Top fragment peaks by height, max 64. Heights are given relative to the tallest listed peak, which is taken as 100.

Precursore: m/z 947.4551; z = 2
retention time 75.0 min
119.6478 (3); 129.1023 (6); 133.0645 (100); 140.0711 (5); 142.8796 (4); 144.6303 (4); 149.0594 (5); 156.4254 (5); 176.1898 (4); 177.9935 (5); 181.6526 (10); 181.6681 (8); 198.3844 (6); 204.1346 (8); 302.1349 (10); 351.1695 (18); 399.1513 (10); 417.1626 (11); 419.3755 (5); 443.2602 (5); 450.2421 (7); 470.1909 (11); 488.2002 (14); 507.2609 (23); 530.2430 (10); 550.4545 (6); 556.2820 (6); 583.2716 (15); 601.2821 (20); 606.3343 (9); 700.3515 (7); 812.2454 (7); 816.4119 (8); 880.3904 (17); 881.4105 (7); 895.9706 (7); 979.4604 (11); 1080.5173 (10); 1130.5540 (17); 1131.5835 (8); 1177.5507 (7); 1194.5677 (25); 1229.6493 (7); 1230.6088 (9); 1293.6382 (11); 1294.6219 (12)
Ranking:
1. ADTEALVNTVNC(+57.02)VGVM(+15.99)GK: firm, 99%
PTMs: carbamidomethylation on C12 and oxidation on M16; Molecular formula: C77H132N22O29S2; Error: -0.8 ppm; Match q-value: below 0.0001; Protein's organism: Mycobacterium tuberculosis; Order taken from the database: A1-E4, N11-C12, G17-K18
Assigned peaks: 129.1023 y1-18, 204.1346 y2, 302.1349 int. TEA, 351.1695 y3, 399.1513 b4-18, 417.1626 b4, 443.2602 y5-64, 450.2421 y4, 470.1909 b5-18, 488.2002 b5, 507.2609 y5, 583.2716 b6-18, 601.2821 b6, 606.3343 y6, 700.3515 b7, 880.3904 y8, 979.4604 y9, 1080.5173 y10, 1177.5507 y11-17, 1194.5677 y11, 1293.6382 y12

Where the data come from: Organism(s): Mycobacterium tuberculosis H37Rv. The peptides result from digestion with trypsin. The peptides were measured on Orbitrap Eclipse.